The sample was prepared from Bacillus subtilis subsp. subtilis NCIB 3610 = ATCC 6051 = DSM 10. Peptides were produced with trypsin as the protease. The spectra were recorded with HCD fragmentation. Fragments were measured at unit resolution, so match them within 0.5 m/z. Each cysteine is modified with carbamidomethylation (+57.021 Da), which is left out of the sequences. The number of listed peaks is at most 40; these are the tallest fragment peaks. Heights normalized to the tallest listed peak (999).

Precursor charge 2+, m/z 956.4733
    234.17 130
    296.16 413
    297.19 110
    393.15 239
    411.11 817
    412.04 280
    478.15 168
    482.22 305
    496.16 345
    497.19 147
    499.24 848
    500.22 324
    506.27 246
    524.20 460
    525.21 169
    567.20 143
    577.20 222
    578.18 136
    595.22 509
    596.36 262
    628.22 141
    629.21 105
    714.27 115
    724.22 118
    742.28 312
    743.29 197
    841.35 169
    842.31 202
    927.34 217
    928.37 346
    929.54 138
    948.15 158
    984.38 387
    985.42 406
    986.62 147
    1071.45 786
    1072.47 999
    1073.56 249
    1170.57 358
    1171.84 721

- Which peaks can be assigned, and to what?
  499.24 -> y4, 411.11 -> b4, 1071.45 -> y10, 595.22 -> b6, 524.20 -> b5, 296.16 -> b3, 985.42 -> b10, 984.38 -> y9, 1170.57 -> y11, 928.37 -> b9, 496.16 -> a5, 500.22 -> y4 iso1, 742.28 -> b7, 482.22 -> y4-NH3, 412.04 -> b4 iso1, 596.36 -> b6 iso1, 506.27 -> b5-H2O, 393.15 -> b4-H2O, 577.20 -> b6-H2O, 927.34 -> y8, 841.35 -> b8, 525.21 -> b5 iso1, 567.20 -> a6, 628.22 -> y5, 929.54 -> b9 iso1, 724.22 -> b7-H2O, 714.27 -> a7

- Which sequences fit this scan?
  #1 GHTDIAFVSGPMAEPINR	0.99

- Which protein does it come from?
  Catabolite control protein A (ccpA, P25144), residues 177 to 194.

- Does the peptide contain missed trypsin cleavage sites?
  It has none.

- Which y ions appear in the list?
  y4, y5, y8, y9, y10 and y11.